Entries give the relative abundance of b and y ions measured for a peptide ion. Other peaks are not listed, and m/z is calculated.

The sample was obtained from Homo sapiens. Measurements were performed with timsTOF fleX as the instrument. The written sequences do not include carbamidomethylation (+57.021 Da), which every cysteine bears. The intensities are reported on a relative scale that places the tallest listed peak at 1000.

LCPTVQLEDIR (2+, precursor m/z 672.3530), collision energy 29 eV
• 274.122 802 (b2+)
• 288.203 504 (y2+)
• 532.273 694 (y4+)
• 571.291 405 (b5+)
• 645.357 958 (y5+)
• 773.415 355 (y6+)
• 872.484 744 (y7+)
• 941.476 463 (b8+)
• 973.531 611 (y8+)
• 1070.584 1000 (y9+)

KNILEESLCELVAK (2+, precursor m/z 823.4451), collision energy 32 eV
• 469.313 648 (b4+)
• 719.376 1000 (y6+)
• 727.398 747 (b6+)
• 814.430 789 (b7+)
• 919.492 817 (y8+)
• 1048.534 451 (y9+)

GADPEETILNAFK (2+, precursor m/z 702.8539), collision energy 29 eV
• 365.218 741 (y3+)
• 470.188 914 (b5+)
• 479.261 568 (y4+)
• 592.345 617 (y5+)
• 599.231 1000 (b6+)
• 705.429 790 (y6+)
• 806.477 321 (y7+)
• 813.362 852 (b8+)
• 935.520 704 (y8+)
• 1064.562 729 (y9+)
• 1161.615 654 (y10+)
• 1276.642 815 (y11+)

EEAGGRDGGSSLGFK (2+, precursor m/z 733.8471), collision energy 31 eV
• 387.151 1000 (b4+)
• 715.301 734 (b7+)
• 772.322 671 (b8+)
• 1023.522 658 (y10+)
• 1080.543 557 (y11+)
• 1320.582 253 (b14+)

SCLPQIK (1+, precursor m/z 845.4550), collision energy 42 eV
• 361.154 904 (b3+)
• 485.308 391 (y4+)
• 586.265 1000 (b5+)
• 598.392 330 (y5+)
• 699.349 496 (b6+)
• 758.423 296 (y6+)